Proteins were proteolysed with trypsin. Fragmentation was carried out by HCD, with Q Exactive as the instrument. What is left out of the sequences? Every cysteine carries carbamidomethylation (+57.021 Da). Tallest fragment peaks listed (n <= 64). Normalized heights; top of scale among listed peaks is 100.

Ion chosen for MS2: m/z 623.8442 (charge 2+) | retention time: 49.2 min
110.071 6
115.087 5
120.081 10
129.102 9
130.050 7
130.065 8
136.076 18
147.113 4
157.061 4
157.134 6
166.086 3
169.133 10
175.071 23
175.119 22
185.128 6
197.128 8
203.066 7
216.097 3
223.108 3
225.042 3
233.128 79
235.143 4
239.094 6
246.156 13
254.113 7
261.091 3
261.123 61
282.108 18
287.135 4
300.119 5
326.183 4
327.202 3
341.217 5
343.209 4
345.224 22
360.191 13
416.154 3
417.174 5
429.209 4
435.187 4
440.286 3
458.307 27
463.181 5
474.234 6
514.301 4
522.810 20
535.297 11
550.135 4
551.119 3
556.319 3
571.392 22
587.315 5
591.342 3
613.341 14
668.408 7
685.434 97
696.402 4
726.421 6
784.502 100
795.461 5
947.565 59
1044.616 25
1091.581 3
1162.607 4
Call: DSPYVNLLVAR
Match probability: 50%
Next best: DSPYVNILVAR (50%)
The I/L forms fit the peaks equally well.
Precursor neutral mass: 1245.674 Da
Labelled peaks, assuming the first:
* 136.076 = imm Y
* 175.071 = a2
* 175.119 = y1
* 203.066 = b2
* 233.128 = PY-CO internal
* 246.156 = y2
* 261.123 = PY internal
* 282.108 = b3-H2O
* 300.119 = b3
* 327.202 = VNL internal
* 341.217 = NLL internal
* 345.224 = y3
* 360.191 = PYV internal
* 435.187 = a4
* 440.286 = VNLL internal
* 458.307 = y4
* 463.181 = b4
* 474.234 = PYVN internal
* 514.301 = y9-NH3++
* 522.810 = y9++
* 571.392 = y5
* 587.315 = PYVNL internal
* 668.408 = y6-NH3
* 685.434 = y6
* 784.502 = y7
* 947.565 = y8
* 1044.616 = y9